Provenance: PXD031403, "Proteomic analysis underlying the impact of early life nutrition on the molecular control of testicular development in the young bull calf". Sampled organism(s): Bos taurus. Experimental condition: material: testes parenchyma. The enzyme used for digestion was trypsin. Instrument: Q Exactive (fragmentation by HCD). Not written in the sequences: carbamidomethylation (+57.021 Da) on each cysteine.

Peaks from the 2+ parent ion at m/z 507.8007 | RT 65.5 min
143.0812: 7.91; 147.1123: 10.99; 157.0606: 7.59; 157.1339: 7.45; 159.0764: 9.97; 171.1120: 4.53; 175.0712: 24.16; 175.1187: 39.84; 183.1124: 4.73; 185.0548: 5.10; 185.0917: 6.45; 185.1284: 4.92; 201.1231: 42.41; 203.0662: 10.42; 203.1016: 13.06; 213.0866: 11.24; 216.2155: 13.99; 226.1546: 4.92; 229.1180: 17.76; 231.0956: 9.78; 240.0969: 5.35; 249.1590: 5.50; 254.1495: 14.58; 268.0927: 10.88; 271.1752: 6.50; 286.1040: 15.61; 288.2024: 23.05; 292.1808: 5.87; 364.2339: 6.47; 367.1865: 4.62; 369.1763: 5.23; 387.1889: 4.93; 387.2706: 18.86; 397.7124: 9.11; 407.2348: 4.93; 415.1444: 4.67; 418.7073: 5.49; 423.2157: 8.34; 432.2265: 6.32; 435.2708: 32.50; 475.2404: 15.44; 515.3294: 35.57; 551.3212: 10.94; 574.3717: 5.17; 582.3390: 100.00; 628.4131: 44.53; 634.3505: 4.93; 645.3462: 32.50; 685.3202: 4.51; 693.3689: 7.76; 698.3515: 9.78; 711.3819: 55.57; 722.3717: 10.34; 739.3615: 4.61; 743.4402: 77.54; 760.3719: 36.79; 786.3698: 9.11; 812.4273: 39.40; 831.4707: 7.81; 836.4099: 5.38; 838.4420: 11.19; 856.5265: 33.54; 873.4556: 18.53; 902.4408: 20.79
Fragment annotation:
m/z 175.1187: y1 +R
m/z 288.2024: y2 +I
m/z 387.2706: y3 +V
m/z 515.3294: y4 +Q
m/z 628.4131: y5 +L
m/z 743.4402: y6 +D
m/z 856.5265: y7 +L
m/z 159.0764: b2 +GT
m/z 387.1889: b4 +LD
m/z 271.1752: y2-NH3
m/z 254.1495: b3-H2O
m/z 369.1763: b4-H2O
Peptide call: GTLDLQVIR
Probability: 99%
Modified residues: none
Error: -0.1 ppm
Matched intensity: 30%
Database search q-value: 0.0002
From protein: Spindlin interactor and repressor of chromatin binding (SPINDOC, A0AAA9TQY3)
Residues: 317-325
Order not shown by the fragments: G1-T2
Further peaks fit a co-eluting peptide: AALDGLWNR/2 at m/z 508.27, with b2 143.0812, y3 475.2404, y5 645.3462, y6 760.3719, y7 873.4556